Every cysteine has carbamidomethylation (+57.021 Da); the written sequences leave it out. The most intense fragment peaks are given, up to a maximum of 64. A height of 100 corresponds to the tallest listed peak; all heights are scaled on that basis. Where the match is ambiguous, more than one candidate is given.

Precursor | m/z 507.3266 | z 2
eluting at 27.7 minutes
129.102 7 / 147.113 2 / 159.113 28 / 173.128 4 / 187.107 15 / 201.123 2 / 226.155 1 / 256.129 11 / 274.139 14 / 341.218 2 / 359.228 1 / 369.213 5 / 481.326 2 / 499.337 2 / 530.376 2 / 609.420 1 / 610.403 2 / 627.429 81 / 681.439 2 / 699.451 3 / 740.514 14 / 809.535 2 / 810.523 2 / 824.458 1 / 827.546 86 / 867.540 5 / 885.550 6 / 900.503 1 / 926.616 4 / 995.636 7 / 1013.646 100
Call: SVSLPVRKK
Conf.: 99%
Modifications: none; Theoretical neutral mass: 1012.6393 Da; Explained intensity: 93%; Bonds covered: 6 of 8; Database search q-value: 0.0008; Taxon: Homo sapiens; Order taken from the database: V6-K8
Explained peaks:
129.102 7 (y1-H2O+) / 147.113 2 (y1+) / 159.113 28 (a2+) / 173.128 4 (internal-SL-CO) / 187.107 15 (b2+) / 201.123 2 (internal-SL) / 226.155 1 (?) / 256.129 11 (b3-H2O+) / 274.139 14 (b3+) / 341.218 2 (?) / 359.228 1 (?) / 369.213 5 (b4-H2O+) / 481.326 2 (internal-PVRK) / 499.337 2 (?) / 530.376 2 (y4+) / 609.420 1 (?) / 610.403 2 (y5-NH3+) / 627.429 81 (y5+) / 681.439 2 (?) / 699.451 3 (?) / 740.514 14 (y6+) / 809.535 2 (y7-H2O+) / 810.523 2 (y7-NH3+) / 824.458 1 (?) / 827.546 86 (y7+) / 867.540 5 (b8+) / 885.550 6 (?) / 900.503 1 (?) / 926.616 4 (y8+) / 995.636 7 (?) / 1013.646 100 (precursor+)

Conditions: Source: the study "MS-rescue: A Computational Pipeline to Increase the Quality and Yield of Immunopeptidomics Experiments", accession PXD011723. In terms of species, the sample is from Homo sapiens. No protease digestion was performed before the peptides were measured. Measurements were performed with Orbitrap Fusion Lumos as the instrument.